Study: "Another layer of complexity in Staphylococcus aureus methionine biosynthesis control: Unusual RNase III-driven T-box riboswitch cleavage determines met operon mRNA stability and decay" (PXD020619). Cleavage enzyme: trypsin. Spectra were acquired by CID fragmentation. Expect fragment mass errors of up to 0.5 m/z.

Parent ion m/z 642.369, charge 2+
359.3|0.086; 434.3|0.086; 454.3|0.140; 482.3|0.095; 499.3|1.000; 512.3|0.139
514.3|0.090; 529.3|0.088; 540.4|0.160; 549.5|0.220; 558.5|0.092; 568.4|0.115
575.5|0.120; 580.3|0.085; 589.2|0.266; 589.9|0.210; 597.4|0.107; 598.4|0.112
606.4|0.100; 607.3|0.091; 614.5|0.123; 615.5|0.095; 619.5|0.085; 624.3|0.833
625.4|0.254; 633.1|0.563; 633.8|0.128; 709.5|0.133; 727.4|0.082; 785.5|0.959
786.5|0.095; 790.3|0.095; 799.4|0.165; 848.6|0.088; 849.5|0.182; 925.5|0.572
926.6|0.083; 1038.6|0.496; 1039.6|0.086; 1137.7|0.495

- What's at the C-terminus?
  Lysine, written K.

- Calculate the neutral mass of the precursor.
  1282.723 Da, from (m/z − 1.00728) × 2.

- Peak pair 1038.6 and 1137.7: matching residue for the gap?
  Observed difference: 99.1. Matching residue: valine (V). Residue mass: 99.1.

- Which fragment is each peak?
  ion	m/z
y3	359.3
y5	575.5
y7	785.5
b4	499.3
b6	709.5
b8	925.5
b9	1038.6
b10	1137.7
b4-NH3	482.3
a5	568.4
precursor-H2O^2+	633.1
y7 isotope	786.5
b8 isotope	926.6
b9 isotope	1039.6

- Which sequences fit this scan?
  RVQDPLSELVK
Estimated confidence: 99%

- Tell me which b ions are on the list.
  b4, b6, b8, b9 and b10.

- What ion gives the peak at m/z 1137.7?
  You are looking at b10 at m/z 1137.7, which corresponds to the first 10 residues (RVQDPLSELV), charge 1+.

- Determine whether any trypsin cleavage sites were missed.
  1, namely after R1.

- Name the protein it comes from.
  S1 RNA binding domain protein (NWMN_1969, A0A0H3KHW5), residues 438 to 448.